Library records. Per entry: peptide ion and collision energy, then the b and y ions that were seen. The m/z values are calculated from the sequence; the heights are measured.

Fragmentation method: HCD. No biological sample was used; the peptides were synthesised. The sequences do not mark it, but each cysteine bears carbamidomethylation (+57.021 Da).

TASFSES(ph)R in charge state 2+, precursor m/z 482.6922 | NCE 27
173.092 [0.89] "b2" | 175.119 [0.15] "y1" |
260.124 [0.15] "b3" | 342.117 [0.03] "y2" |
396.650 [0.06] "y6(2+)" | 558.192 [0.32] "y4" |
705.260 [0.25] "y5" | 792.292 [1.00] "y6" |
863.329 [0.08] "y7"

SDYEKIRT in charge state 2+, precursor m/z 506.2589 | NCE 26
203.066 [0.17] "b2" | 276.167 [0.14] "y2" |
366.130 [0.11] "b3" | 389.251 [0.20] "y3" |
405.229 [1.00] "y6(2+)" | 446.730 [0.30] "b7(2+)" |
462.743 [0.23] "y7(2+)" | 495.172 [0.15] "b4" |
517.346 [0.32] "y4" | 646.388 [0.39] "y5" |
736.351 [0.06] "b6" | 809.452 [0.24] "y6"

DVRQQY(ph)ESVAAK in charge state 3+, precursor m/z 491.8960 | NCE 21
147.113 [0.04] "y1" | 215.103 [0.14] "b2" |
218.150 [0.04] "y2" | 289.187 [0.08] "y3" |
314.164 [0.08] "b5(2+)" | 371.204 [0.05] "b3" |
388.255 [0.06] "y4" | 435.679 [0.19] "b6(2+)" |
475.287 [0.20] "y5" | 488.213 [0.06] "y8(2+)" |
499.262 [0.07] "b4" | 500.200 [0.07] "b7(2+)" |
543.716 [0.06] "b8(2+)" | 552.242 [0.04] "y9(2+)" |
604.330 [0.23] "y6" | 627.321 [0.10] "b5" |
630.293 [1.00] "y10(2+)" | 847.360 [0.14] "y7" |
870.351 [0.02] "b6"

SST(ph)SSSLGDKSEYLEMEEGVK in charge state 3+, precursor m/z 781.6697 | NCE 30
147.113 [0.27] "y1" | 175.071 [0.34] "b2" |
246.181 [0.11] "y2" | 303.203 [0.30] "y3" |
356.085 [0.12] "b3" | 432.245 [0.21] "y4" |
561.288 [0.26] "y5" | 692.328 [0.70] "y6" |
721.348 [0.18] "y12(2+)" | 807.372 [0.48] "y14(2+)" |
821.371 [1.00] "y7" | 863.914 [0.30] "y15(2+)" |
907.430 [0.60] "y16(2+)" | 934.455 [0.59] "y8" |
950.946 [0.64] "y17(2+)" | 994.462 [0.58] "y18(2+)" |
1097.518 [0.44] "y9" | 1226.561 [0.15] "y10" |
1246.484 [0.16] "b12"

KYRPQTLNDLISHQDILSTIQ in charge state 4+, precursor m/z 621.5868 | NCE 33
147.076 [1.00] "y1" | 260.160 [0.10] "y2" |
444.259 [0.03] "b7(2+)" | 448.267 [0.01] "b3" |
501.280 [0.02] "b8(2+)" | 558.793 [0.06] "b9(2+)" |
565.637 [0.02] "b14(3+)" | 603.980 [0.40] "b15(3+)" |
615.336 [0.05] "b10(2+)" | 641.674 [0.14] "b16(3+)" |
671.878 [0.02] "b11(2+)" | 679.369 [0.03] "b17(3+)" |
708.380 [0.01] "b18(3+)" | 783.923 [0.02] "b13(2+)" |
847.952 [0.02] "b14(2+)" | 905.466 [0.15] "b15(2+)" |
905.981 [0.14] "y16(2+)" | 962.008 [0.20] "b16(2+)" |
1018.550 [0.08] "b17(2+)" | 1054.553 [0.02] "y9" |
1062.066 [0.02] "b18(2+)" | 1112.590 [0.02] "b19(2+)" |
1116.580 [0.01] "b9"

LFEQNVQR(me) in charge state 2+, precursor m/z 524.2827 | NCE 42
189.135 [0.77] "y1" | 261.160 [0.28] "b2" |
317.193 [0.43] "y2" | 416.262 [0.26] "y3" |
530.305 [0.53] "y4" | 658.363 [0.63] "y5" |
731.372 [0.03] "b6" | 787.406 [1.00] "y6" |
934.474 [0.29] "y7"

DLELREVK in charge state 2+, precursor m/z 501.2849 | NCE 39
147.113 [0.71] "y1" | 229.118 [0.55] "b2" |
246.181 [0.31] "y2" | 322.708 [0.03] "y5(2+)" |
358.161 [0.24] "b3" | 375.224 [0.05] "y3" |
443.771 [0.04] "y7(2+)" | 471.245 [0.03] "b4" |
531.325 [0.19] "y4" | 627.346 [0.68] "b5" |
644.409 [0.72] "y5" | 773.452 [1.00] "y6" |
855.457 [0.03] "b7" | 886.536 [0.03] "y7"

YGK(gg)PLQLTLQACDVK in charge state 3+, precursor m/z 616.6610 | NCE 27
147.113 [0.11] "y1" | 221.092 [0.07] "b2" |
246.181 [0.22] "y2" | 337.187 [0.12] "b5(2+)" |
360.671 [0.03] "y6(2+)" | 361.208 [0.04] "y3" |
401.216 [0.30] "b6(2+)" | 417.213 [0.11] "y7(2+)" |
457.758 [0.18] "b7(2+)" | 463.230 [0.47] "b3" |
467.737 [0.04] "y8(2+)" | 508.282 [0.24] "b8(2+)" |
521.239 [0.29] "y4" | 524.279 [0.07] "y9(2+)" |
560.283 [0.02] "b4" | 592.276 [0.72] "y5" |
628.854 [0.03] "b10(2+)" | 673.367 [0.21] "b5" |
693.376 [0.06] "y12(2+)" | 720.334 [1.00] "y6" |
801.425 [0.65] "b6" | 833.419 [0.86] "y7" |
914.509 [0.23] "b7" | 934.466 [0.86] "y8" |
1015.557 [0.17] "b8" | 1047.550 [0.40] "y9" |
1128.641 [0.06] "b9"